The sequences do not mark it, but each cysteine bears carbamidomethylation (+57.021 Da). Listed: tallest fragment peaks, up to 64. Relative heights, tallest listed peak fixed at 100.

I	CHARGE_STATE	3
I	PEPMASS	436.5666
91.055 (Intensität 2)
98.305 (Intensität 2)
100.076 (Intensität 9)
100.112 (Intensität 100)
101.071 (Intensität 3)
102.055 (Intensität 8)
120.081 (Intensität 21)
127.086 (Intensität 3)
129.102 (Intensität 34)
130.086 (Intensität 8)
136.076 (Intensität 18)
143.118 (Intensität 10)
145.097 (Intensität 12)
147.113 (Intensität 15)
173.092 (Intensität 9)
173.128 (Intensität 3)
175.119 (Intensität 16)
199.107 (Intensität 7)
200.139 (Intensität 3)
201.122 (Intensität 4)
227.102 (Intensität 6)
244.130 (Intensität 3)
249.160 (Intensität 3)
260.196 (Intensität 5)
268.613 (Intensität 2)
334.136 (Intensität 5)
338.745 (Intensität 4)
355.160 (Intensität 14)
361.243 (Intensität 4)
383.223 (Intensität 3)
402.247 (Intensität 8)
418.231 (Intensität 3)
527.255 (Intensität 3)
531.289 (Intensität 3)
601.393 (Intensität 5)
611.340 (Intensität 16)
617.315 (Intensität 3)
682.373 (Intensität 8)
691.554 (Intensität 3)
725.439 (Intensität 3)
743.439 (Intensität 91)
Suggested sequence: ATPEQVASYTLK (confidence 99%)
Elemental formula: C58H94N14O20 | Precursor mass error: +0.8 ppm | Bonds covered: 6 of 11 | Measured neutral mass: 1306.678 Da
Assigned peaks: 147.113 [y1], 260.196 [y2], 361.243 [y3], 611.340 [y5], 682.373 [y6], 173.092 [b2], 129.102 [y1-18], 130.086 [y1-17], 145.097 [a2], 355.160 [int(PEQ)], 101.071 [imm. Q], 102.055 [imm. E], 136.076 [imm. Y]

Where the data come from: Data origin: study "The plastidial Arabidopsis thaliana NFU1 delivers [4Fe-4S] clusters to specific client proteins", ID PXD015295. Taxon: Arabidopsis thaliana. Conditions of this sample: material: seedlings; time: 14 days; extract: anti-GFP co-immunoprecipitate. Proteins were digested with trypsin. Measurements were performed with Q Exactive as the instrument. The peak lists were processed by MaxQuant, which moves fragments of known charge to their 1+ m/z.